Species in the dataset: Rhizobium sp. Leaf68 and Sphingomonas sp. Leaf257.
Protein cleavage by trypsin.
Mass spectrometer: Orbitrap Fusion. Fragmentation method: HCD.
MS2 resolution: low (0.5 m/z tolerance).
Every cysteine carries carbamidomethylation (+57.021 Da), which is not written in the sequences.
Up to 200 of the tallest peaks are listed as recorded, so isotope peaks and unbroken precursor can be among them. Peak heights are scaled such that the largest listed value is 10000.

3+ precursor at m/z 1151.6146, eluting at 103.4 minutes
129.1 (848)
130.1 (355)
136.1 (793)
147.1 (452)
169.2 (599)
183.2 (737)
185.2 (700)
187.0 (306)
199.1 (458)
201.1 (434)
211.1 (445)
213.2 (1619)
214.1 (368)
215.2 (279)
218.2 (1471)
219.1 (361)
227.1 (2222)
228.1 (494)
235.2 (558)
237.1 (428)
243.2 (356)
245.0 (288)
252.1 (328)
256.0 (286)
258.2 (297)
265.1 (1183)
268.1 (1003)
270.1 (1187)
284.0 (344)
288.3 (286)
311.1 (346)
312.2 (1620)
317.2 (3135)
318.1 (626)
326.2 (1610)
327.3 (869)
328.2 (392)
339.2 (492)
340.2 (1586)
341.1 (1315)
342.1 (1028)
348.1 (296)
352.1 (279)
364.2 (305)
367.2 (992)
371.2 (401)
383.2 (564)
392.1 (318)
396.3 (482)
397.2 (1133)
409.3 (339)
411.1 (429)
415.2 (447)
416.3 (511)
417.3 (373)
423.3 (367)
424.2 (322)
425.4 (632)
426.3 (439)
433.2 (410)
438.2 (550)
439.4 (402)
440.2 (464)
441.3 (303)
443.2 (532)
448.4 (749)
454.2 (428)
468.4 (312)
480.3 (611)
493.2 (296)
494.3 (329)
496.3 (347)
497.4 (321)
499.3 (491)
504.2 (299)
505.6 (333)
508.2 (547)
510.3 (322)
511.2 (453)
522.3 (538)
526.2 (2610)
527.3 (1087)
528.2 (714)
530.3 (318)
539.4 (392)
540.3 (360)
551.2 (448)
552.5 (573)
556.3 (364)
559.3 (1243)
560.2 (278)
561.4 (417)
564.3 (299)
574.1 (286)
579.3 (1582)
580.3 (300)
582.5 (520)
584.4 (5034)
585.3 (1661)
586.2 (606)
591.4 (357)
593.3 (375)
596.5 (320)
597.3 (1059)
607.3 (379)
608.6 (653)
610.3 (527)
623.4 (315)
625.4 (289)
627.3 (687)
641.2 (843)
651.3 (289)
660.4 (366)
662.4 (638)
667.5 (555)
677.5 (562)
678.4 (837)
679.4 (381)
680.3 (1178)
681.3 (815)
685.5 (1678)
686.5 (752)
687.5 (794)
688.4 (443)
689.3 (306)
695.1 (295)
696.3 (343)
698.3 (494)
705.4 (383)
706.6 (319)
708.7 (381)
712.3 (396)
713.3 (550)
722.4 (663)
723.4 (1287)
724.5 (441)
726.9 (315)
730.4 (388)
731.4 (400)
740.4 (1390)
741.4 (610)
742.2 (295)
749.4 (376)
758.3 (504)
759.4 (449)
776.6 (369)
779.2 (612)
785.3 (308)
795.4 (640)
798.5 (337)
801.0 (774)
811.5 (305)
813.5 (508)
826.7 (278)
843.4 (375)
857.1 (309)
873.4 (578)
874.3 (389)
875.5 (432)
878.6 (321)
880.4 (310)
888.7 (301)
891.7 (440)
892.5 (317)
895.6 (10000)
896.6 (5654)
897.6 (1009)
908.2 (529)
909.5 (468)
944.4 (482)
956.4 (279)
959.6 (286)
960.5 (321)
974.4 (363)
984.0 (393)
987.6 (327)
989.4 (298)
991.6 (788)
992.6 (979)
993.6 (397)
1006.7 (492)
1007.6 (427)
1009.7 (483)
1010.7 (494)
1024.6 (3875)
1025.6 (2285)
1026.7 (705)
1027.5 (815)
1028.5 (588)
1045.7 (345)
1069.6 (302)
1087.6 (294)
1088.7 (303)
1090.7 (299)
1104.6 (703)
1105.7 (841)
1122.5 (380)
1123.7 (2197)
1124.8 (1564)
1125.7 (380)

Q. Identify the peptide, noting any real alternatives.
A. IVLVNSNPATIMTDPELADATYVEPITPAVVAK
Probability correct: 99%
Runners-up: none

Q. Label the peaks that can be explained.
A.
y(9): 895.6
y(9)+i: 896.6
y(6): 584.4
y(10): 1024.6
y(3): 317.2
y(10)+i: 1025.6
y(11): 1123.7
y(7): 685.5
y(6)+i: 585.3
b(2): 213.2
b(3): 326.2
y(11)+i: 1124.8
y(2): 218.2
b(7): 740.4
b(7)-17: 723.4
y(19)^2 or b(10)-17: 992.6
y(1)-18: 129.1
b(11)-17 or y(11)-18: 1105.7
imm(Y): 136.1
y(7)+i: 686.5
b(4): 425.4
b(7)+i: 741.4
y(4): 416.3
b(10): 1009.7
y(1): 147.1
b(7)-17+i: 724.5
b(5): 539.4
y(8): 798.5

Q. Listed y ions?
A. y1, y2, y3, y4, y6, y7, y8, y9, y10 and y11.

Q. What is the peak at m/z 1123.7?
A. Ion: y(11). m/z: 1123.7. Corresponds to the last 11 residues (VEPITPAVVAK), charge 1+.

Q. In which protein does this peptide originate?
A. Carbamoyl phosphate synthase large chain (carB, A0A7Y7QRS0, Sphingomonas sanguinis), residues 44 to 76.

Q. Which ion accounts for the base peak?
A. The signal at m/z 895.6 corresponds to y(9), namely the last 9 residues (PITPAVVAK), charge 1+.